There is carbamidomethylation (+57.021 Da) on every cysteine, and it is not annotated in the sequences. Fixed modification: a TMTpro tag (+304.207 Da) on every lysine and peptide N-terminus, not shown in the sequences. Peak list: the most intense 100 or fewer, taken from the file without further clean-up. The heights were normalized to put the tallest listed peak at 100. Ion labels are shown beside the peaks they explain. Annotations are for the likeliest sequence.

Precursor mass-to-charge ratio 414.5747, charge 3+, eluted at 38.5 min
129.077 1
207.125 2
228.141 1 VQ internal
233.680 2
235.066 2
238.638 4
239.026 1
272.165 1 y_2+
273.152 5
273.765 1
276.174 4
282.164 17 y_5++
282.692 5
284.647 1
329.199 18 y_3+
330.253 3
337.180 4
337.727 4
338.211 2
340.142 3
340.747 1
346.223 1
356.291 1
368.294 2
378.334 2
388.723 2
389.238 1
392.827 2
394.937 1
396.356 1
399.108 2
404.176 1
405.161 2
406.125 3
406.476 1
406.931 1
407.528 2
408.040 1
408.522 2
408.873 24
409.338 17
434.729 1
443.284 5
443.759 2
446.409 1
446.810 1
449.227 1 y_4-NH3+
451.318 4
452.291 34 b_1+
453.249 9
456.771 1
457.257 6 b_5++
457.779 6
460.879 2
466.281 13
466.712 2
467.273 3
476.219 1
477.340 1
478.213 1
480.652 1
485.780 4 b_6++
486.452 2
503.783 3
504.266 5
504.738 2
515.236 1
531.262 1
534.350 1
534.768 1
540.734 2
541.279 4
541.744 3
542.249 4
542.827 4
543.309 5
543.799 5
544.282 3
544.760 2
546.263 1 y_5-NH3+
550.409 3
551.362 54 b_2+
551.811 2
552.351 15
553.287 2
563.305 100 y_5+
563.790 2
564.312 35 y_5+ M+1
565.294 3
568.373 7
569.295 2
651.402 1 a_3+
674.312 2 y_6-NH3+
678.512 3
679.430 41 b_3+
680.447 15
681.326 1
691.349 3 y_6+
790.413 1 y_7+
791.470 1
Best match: FVQPHGPR [very likely, 90%]
Chemical formula: C51[13C]7H89N15[15N]2O13 | Monoisotopic mass: 1240.7001 Da | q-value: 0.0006

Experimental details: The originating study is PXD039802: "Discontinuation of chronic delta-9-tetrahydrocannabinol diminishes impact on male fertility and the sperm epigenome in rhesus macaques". Sample: Macaca mulatta. Sample conditions: run type: fraction series; material: seminal fluid; mixed conditions: pre-THC, moderate THC, heavy THC and post-discontinuation samples plus pooled reference. The peptides result from digestion with trypsin. Run on Orbitrap Fusion.